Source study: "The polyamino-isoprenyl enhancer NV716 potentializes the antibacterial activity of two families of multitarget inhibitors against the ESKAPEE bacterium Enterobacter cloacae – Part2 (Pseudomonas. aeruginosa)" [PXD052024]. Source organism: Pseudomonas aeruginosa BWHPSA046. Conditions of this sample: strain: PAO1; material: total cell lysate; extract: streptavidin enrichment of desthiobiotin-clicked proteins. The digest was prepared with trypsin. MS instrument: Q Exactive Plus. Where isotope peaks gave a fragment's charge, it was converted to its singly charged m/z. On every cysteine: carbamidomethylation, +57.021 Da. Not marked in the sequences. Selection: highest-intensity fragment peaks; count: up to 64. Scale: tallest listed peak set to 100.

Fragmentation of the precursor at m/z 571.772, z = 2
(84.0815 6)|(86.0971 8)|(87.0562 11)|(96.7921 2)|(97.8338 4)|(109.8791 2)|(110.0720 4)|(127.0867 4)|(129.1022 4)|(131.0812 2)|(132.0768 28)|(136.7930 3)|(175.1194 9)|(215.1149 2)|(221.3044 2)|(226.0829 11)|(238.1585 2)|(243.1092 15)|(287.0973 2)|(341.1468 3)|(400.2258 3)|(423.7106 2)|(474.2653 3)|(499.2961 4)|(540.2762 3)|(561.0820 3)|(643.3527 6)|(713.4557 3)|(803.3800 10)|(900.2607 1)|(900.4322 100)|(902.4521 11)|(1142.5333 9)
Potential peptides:
1. NQPCGSGPLGR [99%]
Mods: only the fixed ones | Molecular formula: C45H75N17O16S | Calculated mass: 1141.5298 Da | Share of listed intensity explained: 65% | Bonds covered: 5 of 10
Annotated peaks:
  900.4322 y9
  243.1092 b2
  226.0829 b2-NH3
  87.0562 a1
  803.3800 y8
  175.1194 y1
  1142.5333 parent
  86.0971 immonium L/I
  643.3527 y7
  499.2961 y5
  215.1149 a2